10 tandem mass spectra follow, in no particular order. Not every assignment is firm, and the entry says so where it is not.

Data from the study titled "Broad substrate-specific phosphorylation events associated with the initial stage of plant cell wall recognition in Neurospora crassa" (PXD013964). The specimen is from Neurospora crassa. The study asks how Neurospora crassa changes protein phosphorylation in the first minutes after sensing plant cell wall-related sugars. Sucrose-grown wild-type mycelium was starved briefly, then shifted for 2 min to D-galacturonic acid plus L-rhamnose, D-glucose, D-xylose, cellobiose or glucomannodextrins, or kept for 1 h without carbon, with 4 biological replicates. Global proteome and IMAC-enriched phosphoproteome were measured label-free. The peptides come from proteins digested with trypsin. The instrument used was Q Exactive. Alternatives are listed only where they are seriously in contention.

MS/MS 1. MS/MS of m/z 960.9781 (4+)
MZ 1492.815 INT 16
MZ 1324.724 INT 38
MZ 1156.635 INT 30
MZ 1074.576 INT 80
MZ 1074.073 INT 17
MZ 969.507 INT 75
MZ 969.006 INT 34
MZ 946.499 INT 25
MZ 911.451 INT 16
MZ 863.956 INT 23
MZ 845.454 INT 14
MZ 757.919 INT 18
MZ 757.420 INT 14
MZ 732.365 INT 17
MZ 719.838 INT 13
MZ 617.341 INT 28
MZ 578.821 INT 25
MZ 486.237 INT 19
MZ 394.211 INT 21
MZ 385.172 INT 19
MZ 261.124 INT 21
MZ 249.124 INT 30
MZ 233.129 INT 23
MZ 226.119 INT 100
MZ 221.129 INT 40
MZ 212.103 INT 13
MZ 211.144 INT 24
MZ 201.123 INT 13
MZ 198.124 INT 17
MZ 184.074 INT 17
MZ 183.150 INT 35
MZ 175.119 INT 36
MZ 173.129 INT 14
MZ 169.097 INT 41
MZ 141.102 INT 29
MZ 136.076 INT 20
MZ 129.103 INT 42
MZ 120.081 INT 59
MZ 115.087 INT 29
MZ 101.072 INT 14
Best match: NS(+79.97)PDNRPQSFAELLNVPYPQPAPAPLTLDNSQLR picked at isotope +1, 80%; NSPDNRPQS(+79.97)FAELLNVPYPQPAPAPLTLDNSQLR picked at isotope +1, 5%
Localization is not certain.
Peak assignments under the best match:
y1: 175.119
y5: 617.341
y6: 732.365
y7: 845.454
y8: 946.499
y10: 1156.635
y10^2: 578.821
y12: 1324.724
y14: 1492.815
b2-H3PO4: 184.074
b13-H3PO4^2: 719.838
int. PQPA: 394.211
int. PYPQ: 486.237
immonium Q: 101.072
immonium F: 120.081
immonium Y: 136.076

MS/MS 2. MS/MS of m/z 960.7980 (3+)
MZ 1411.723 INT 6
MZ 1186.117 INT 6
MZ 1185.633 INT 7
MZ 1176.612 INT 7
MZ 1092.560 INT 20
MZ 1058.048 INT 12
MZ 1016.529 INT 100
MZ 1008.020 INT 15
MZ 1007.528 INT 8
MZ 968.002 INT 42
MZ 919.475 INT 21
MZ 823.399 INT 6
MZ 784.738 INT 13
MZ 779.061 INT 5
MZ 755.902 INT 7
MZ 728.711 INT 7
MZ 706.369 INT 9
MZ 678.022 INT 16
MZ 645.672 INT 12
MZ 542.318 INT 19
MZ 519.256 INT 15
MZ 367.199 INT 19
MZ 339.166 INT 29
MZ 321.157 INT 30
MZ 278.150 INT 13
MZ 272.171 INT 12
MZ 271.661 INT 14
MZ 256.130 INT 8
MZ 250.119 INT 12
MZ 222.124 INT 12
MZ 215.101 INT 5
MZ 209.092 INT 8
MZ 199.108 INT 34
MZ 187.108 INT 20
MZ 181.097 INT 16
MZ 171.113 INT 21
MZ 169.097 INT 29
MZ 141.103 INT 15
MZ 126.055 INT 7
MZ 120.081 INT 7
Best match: DVPTPAST(+79.97)PPPTEVPETLVQSDNRPR, 75%; DVPT(+79.97)PASTPPPTEVPETLVQSDNRPR, 10%
Localization is not certain.
Peak assignments under the best match:
y2: 272.171
y4: 542.318
y4^2: 271.661
y10: 1185.633
y12: 1411.723
y12^2: 706.369
y13^2: 755.902
y16^2: 919.475
y17^2: 968.002
y18^2: 1016.529
b2: 215.101
y18-H2O^2: 1007.528
y18-NH3^2: 1008.020
y19-H3PO4^2: 1058.048
a2: 187.108
int. PA-CO: 141.103
int. PA: 169.097
int. PT-CO: 171.113
int. PT-H2O: 181.097
int. PT: 199.108
int. PAS: 256.130
int. PTPA: 367.199

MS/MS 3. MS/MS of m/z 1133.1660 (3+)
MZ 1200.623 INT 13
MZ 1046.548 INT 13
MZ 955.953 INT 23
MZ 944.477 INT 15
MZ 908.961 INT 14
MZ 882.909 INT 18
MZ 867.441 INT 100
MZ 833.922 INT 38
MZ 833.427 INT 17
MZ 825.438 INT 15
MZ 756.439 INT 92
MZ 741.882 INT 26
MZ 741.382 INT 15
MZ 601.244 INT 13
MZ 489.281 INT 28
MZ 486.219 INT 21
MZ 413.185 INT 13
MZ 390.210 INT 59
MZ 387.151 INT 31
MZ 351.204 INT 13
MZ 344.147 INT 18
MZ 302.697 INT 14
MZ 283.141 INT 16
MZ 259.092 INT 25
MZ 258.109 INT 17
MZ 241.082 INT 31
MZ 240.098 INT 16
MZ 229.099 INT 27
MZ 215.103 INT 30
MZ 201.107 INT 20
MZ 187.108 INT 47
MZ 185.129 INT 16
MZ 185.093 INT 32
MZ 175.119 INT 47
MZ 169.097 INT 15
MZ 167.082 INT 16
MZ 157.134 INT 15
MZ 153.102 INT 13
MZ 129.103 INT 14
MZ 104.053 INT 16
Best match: DVEETS(+79.97)QVNSLEAT(+79.97)PPQEHVNQFSQGPLR picked at isotope +1, 40%; DVEET(+79.97)SQVNSLEAT(+79.97)PPQEHVNQFSQGPLR picked at isotope +1, 25%; DVEETSQVNS(+79.97)LEAT(+79.97)PPQEHVNQFSQGPLR picked at isotope +1, 15%
Localization is not certain.
Peak assignments under the best match:
y1: 175.119
y9: 1046.548
y15^2: 867.441
b2: 215.103
b3: 344.147
y16-H3PO4^2: 908.961
y17-H3PO4^2: 944.477
a2: 187.108
int. QGP: 283.141

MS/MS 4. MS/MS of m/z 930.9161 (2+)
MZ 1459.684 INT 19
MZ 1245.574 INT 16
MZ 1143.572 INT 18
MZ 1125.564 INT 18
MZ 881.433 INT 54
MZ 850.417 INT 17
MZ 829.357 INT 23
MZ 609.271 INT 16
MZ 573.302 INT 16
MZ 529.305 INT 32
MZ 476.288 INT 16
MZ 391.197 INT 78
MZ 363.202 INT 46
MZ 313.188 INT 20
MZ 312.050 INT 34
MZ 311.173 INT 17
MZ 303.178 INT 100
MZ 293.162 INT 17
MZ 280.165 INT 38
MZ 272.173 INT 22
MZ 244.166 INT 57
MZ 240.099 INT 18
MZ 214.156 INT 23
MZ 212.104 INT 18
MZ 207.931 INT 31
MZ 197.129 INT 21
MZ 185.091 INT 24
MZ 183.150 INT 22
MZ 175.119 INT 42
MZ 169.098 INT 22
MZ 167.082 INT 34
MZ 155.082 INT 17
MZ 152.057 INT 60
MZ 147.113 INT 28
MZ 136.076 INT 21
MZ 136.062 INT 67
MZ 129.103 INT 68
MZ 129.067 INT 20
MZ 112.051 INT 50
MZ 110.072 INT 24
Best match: QIS(+79.97)PLSTSGNVSPTS(+79.97)PK picked at isotope +1, 55%; QIS(+79.97)PLSTSGNVS(+79.97)PTSPK picked at isotope +1, 15%
Localization is not certain.
Peak assignments under the best match:
y1: 147.113
y2: 244.166
y5: 609.271
y1-H2O: 129.103
y3-H3PO4: 313.188
y12-H3PO4: 1143.572
b3-H3PO4: 311.173
a2: 214.156
prec-H3PO4^2: 881.433

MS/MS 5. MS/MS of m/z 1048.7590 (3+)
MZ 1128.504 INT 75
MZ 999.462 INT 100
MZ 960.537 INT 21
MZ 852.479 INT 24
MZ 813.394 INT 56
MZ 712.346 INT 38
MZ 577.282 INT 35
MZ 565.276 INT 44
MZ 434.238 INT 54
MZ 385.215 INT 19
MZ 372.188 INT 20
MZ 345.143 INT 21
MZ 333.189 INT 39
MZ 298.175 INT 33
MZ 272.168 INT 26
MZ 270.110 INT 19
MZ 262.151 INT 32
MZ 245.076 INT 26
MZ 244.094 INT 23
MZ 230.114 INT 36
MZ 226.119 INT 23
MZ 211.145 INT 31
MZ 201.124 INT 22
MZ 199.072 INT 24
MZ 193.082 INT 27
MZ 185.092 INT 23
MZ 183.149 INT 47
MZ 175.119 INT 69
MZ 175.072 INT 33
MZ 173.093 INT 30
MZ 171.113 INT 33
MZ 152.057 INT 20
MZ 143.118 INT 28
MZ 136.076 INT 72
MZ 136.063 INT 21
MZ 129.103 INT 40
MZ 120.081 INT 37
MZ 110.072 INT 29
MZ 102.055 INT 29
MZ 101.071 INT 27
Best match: GLTQDEEDEDDITSAS(+79.97)EVEGETFMTASR picked at isotope +2, 45%; GLTQDEEDEDDITS(+79.97)ASEVEGETFMTASR picked at isotope +2, 20%; GLT(+79.97)QDEEDEDDITSASEVEGETFMTASR picked at isotope +2, 15%; GLTQDEEDEDDIT(+79.97)SASEVEGETFMTASR picked at isotope +2, 10%
Localization is not certain.
Peak assignments under the best match:
y1: 175.119
y2: 262.151
y3: 333.189
y4: 434.238
y5: 565.276
y6: 712.346
y7: 813.394
y9: 999.462
y10: 1128.504
b2: 171.113
a2: 143.118
int. TA: 173.093
int. TQ: 230.114
int. QD: 244.094
int. DE: 245.076
int. TQD: 345.143
immonium Q: 101.071
immonium E: 102.055
immonium F: 120.081

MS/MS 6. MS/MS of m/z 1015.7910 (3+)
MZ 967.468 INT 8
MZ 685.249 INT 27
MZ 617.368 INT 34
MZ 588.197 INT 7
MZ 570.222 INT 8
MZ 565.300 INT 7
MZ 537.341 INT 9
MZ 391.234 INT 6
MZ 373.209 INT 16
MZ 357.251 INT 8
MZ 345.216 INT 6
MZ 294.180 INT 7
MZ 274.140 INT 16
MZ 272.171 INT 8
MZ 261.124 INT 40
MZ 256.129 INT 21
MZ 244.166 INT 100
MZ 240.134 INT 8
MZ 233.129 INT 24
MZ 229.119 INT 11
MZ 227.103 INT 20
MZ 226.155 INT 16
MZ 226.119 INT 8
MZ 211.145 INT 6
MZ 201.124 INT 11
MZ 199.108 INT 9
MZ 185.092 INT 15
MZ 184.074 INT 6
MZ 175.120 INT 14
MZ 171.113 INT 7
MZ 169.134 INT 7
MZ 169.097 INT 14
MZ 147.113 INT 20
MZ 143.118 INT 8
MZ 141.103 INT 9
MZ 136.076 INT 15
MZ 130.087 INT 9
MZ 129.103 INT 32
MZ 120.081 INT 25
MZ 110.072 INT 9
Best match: TTAVVEPPEMDDPEVEYDS(+79.97)EIPYIPK picked at isotope +2, 45%; TTAVVEPPEMDDPEVEY(+79.97)DSEIPYIPK picked at isotope +2, 15%
Localization is not certain.
Peak assignments under the best match:
y1: 147.113
y2: 244.166
y3: 357.251
y5: 617.368
b3: 274.140
b4: 373.209
y1-H2O: 129.103
y1-NH3: 130.087
y2-H2O: 226.155
b2-H2O: 185.092
b3-H2O: 256.129
a4: 345.216
int. AV-CO: 143.118
int. AV: 171.113
int. EP-CO: 199.108
int. VE-CO: 201.124
int. IP: 211.145
int. EP: 227.103
int. VE: 229.119
int. PY-CO: 233.129
int. PY: 261.124
int. PPEMD: 570.222
int. PEMDD: 588.197
int. PPEMDD: 685.249
immonium Y: 136.076

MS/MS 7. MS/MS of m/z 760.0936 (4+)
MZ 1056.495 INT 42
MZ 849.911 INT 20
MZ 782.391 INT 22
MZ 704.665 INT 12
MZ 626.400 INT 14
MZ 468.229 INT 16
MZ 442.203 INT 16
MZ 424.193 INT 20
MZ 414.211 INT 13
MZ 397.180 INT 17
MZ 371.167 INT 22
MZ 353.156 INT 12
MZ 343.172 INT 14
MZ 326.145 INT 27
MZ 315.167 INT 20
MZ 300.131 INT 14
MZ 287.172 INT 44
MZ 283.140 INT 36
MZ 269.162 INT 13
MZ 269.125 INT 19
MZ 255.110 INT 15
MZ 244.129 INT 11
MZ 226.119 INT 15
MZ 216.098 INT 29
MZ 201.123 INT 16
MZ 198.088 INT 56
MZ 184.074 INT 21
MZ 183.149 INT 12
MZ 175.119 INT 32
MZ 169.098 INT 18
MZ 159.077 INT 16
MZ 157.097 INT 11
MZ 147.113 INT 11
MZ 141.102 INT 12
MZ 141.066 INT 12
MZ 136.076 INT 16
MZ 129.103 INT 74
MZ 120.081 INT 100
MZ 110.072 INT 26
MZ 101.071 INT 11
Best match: ASGVAGGGGAAAPGQMPNHSHSASVGGSIS(+79.97)HSR picked at isotope +1, 50%; ASGVAGGGGAAAPGQMPNHSHSASVGGSISHS(+79.97)R picked at isotope +1, 35%; ASGVAGGGGAAAPGQMPNHSHSASVGGS(+79.97)ISHSR picked at isotope +1, 5%
Localization is not certain.
Peak assignments under the best match:
y1: 175.119
b2: 159.077
b3: 216.098
b4: 315.167
y4-H3PO4: 468.229
y8-H3PO4: 782.391
y17-H3PO4^2: 849.911
y21-H3PO4^2: 1056.495
b2-H2O: 141.066
b3-H2O: 198.088
a4: 287.172
int. APG: 226.119
int. SGV: 244.129
int. PGQ: 283.140
immonium Q: 101.071
immonium H: 110.072

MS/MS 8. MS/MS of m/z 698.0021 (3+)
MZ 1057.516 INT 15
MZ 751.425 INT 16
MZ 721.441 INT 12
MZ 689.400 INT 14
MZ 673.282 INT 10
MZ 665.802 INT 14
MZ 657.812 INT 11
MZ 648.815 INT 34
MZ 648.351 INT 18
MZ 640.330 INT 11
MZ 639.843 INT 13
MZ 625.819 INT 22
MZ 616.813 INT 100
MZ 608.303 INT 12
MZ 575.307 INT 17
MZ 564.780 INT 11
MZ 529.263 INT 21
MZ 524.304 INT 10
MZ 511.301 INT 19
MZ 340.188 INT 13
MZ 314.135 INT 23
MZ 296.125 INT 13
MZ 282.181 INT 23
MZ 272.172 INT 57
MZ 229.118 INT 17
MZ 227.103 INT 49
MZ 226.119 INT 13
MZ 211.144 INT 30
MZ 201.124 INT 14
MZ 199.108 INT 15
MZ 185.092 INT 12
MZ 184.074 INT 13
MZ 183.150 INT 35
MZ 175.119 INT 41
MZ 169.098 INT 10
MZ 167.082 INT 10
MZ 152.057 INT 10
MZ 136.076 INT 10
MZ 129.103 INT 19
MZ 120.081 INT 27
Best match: LDSPEIPIAPQQEPHS(+79.97)PR picked at isotope +1, 90%
Bond coverage: 4 of 17
Stretches of unproven order: L1-D2, S3-E13, P14-S16
Peak assignments:
y1: 175.119
y2: 272.172
y5: 673.282
b2: 229.118
y5-H3PO4: 575.307
y9-H3PO4: 1057.516
y9-H3PO4^2: 529.263
y10-H3PO4^2: 564.780
a2: 201.124
int. PIA: 282.181
int. SPE-H2O: 296.125
int. SPE: 314.135
int. PEI: 340.188

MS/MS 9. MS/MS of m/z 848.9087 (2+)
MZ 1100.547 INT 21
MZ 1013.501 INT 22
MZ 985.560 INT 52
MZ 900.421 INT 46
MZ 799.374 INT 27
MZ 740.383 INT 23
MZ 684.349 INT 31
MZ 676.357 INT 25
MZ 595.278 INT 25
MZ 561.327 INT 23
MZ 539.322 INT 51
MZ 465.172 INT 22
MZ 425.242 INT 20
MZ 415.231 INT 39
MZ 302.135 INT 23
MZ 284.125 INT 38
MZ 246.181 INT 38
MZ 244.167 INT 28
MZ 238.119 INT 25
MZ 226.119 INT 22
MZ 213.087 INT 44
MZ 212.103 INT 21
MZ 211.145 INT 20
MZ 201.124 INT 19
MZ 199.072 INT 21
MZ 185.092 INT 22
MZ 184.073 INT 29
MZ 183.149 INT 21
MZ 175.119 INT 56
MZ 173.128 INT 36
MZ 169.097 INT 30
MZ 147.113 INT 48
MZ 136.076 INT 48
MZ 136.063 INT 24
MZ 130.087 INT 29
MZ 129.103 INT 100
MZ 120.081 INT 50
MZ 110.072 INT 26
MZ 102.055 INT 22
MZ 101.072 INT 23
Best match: ETALS(+79.97)EPLVDTVDVK picked at isotope +1, 90%
Bond coverage: 6 of 14
Stretches of unproven order: E1-A3, L4-E6, P7-V9, T11-D13
Peak assignments:
y1: 147.113
y2: 246.181
y5: 561.327
y6: 676.357
y9: 985.560
b3: 302.135
y1-H2O: 129.103
y1-NH3: 130.087
b2-H2O: 213.087
b3-H2O: 284.125
a1: 102.055
int. PLVD: 425.242

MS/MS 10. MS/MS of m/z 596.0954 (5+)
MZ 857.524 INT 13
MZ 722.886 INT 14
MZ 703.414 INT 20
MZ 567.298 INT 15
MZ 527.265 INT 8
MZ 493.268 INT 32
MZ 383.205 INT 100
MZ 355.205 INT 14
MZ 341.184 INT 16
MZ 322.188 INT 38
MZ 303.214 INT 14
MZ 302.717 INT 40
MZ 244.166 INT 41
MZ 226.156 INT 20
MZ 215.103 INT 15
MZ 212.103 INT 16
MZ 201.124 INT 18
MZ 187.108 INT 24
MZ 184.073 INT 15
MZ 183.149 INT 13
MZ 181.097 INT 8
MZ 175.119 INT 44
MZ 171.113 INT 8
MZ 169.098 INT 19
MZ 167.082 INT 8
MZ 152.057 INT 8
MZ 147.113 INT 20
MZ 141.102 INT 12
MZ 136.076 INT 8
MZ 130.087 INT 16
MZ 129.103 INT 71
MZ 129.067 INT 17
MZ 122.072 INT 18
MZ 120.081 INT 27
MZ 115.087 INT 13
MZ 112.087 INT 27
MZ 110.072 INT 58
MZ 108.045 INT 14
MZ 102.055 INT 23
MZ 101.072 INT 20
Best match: NAHT(+79.97)PTPTVAGQPNSNGSVAHQAIIEKR picked at isotope +1, 15%; NAHTPT(+79.97)PTVAGQPNSNGSVAHQAIIEKR picked at isotope +1, 10%
Localization is not certain.
Peak assignments under the best match:
y1: 175.119
y2: 303.214
y7: 857.524
immonium Q: 101.072
immonium E: 102.055
immonium H: 110.072
immonium R-NH3: 112.087